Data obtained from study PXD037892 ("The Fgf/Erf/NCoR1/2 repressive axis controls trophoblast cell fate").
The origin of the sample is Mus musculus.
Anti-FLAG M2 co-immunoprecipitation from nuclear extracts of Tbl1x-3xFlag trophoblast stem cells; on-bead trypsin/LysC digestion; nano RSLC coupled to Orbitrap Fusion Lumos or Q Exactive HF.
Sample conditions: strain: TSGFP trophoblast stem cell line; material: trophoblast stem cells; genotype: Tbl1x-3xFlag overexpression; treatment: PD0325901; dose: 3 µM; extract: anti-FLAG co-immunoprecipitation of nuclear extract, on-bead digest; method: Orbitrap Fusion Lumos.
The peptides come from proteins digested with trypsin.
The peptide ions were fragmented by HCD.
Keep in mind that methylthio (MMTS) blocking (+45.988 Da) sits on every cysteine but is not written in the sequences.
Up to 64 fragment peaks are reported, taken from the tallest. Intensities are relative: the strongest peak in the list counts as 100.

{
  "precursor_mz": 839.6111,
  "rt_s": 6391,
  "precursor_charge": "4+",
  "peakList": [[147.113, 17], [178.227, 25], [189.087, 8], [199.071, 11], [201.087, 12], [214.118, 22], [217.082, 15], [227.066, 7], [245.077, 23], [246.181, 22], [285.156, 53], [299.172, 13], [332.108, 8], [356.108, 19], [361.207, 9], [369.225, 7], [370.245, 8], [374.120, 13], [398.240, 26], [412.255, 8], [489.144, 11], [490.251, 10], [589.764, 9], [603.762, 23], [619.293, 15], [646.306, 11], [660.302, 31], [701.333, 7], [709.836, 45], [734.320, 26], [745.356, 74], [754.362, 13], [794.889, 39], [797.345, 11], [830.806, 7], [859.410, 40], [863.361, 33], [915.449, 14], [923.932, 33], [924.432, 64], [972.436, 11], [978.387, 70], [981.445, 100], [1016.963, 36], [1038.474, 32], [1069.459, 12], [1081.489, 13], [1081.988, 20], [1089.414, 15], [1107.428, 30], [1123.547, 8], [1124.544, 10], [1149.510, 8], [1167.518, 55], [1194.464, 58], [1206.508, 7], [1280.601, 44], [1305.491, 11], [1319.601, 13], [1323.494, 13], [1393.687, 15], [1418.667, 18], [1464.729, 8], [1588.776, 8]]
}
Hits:
1. CGSGPVHISGQHLVAVEEDAESEDEDEEDVK (confidence 0.99)
Modifications: only the fixed ones
Mass error: +0.4 ppm
Bond coverage: 21 of 30
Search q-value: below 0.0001
Assignments:
147.113 y1
189.087 int ES-CO
199.071 int ES-H2O
201.087 int AE
217.082 int ES
227.066 int ED-H2O
245.077 int ED
246.181 y2
332.108 int SED
356.108 int EED-H2O
361.207 y3
374.120 int EED
489.144 int EDED
490.251 y4
603.762 b12++
619.293 y5
660.302 b13++
709.836 b14++
734.320 y6
745.356 b15++
794.889 b16++
797.345 b8
859.410 b17++
863.361 y7
923.932 b18++
924.432 b18++ M+1
972.436 b19-H2O++
978.387 y8
981.445 b19++
1016.963 b20++
1069.459 b11
1081.489 b21++
1081.988 b21++ M+1
1089.414 y9-H2O
1107.428 y9
1194.464 y10
1206.508 b12
1305.491 y11-H2O
1319.601 b13
1418.667 b14
1588.776 b16